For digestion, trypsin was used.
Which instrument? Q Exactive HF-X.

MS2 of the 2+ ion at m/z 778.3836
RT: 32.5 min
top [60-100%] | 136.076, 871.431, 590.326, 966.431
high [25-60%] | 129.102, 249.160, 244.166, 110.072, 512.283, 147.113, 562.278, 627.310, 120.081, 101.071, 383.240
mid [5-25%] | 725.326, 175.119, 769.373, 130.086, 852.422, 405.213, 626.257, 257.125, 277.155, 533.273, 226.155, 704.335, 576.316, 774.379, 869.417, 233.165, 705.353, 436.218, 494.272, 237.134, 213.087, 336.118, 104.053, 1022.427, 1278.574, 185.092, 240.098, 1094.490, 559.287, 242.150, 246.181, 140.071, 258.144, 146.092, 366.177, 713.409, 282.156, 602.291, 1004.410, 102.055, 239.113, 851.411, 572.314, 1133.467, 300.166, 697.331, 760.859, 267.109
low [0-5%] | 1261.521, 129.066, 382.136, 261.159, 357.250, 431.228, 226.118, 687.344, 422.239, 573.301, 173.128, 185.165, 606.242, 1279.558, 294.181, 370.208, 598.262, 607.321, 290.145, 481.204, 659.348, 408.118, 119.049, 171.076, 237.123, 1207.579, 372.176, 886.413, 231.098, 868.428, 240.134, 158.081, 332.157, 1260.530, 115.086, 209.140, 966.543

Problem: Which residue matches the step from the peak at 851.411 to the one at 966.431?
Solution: The residue mass of asparagine (N) with deamidation is 115.027, which matches the gap of 115.020.

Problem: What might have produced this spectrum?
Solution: FLGDRDFN[+0.9840]QLSSR [0.99]

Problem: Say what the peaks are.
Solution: 101.071: Q immonium, 120.081: F immonium, 175.119: y1, 233.165: a2, 261.159: b2, 332.157: y3-NH3, 562.278: y9 2+, 572.314: y5-H2O, 573.301: y5-NH3, 590.326: y5, 687.344: y6-H2O, 704.335: b6, 705.353: y6, 769.373: precursor-H2O 2+, 851.411: b7, 852.422: y7, 966.431: b8, 1094.490: b9, 1207.579: b10, 1278.574: y11-NH3

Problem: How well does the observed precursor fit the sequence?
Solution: The mass error is +6.4 ppm, as the calculated m/z is 778.3786.